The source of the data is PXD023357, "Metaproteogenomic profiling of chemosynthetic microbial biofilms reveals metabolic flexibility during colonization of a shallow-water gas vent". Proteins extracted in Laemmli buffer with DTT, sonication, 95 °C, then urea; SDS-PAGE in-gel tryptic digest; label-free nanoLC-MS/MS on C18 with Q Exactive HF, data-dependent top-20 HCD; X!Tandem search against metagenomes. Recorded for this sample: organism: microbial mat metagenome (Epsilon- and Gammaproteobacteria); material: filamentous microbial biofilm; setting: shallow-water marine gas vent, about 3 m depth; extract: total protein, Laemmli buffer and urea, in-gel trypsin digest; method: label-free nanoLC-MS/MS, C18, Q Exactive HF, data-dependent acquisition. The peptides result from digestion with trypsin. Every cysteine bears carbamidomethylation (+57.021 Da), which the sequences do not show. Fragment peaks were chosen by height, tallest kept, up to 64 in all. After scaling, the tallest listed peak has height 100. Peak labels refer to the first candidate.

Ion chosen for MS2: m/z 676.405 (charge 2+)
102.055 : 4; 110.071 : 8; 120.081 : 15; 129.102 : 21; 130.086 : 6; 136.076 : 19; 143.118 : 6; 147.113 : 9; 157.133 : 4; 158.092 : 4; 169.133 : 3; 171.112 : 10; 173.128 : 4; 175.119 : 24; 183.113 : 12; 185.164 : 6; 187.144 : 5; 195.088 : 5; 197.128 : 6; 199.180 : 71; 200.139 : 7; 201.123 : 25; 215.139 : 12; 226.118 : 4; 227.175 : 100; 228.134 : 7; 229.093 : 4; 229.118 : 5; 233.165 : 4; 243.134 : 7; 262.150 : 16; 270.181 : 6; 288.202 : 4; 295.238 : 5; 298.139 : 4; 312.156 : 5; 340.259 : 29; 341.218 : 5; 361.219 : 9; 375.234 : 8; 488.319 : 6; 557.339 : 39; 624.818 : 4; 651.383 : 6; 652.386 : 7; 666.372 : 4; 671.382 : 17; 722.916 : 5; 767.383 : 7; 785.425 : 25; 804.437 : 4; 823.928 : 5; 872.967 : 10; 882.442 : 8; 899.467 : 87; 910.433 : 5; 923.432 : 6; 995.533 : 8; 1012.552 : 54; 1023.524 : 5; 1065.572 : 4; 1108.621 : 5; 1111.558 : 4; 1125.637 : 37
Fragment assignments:
y_1 +R 175.12
y_2 +S 262.15
y_3 +V 361.22
y_5 +PV 557.34
y_6 +N 671.38
y_7 +N 785.43
y_8 +N 899.47
y_9 +I 1012.55
y_10 +L 1125.64
b_2 +IL 227.18
b_3 +L 340.26
y_1-NH3 158.09
y_8-NH3 882.44
y_9-NH3 995.53
a_2 199.18
internal-PV-CO 169.13
internal-PV 197.13
internal-IN-CO 200.14
internal-IN 228.13
internal-NN 229.09
internal-LIN 341.22
Plausible peptides: {"ILLINNNPVVSR": "confident, 99%"}
Calculated mass: 1350.7983 Da; Intensity explained: 64%; Bonds covered: 9 of 11; Neutral mass: 1350.795 Da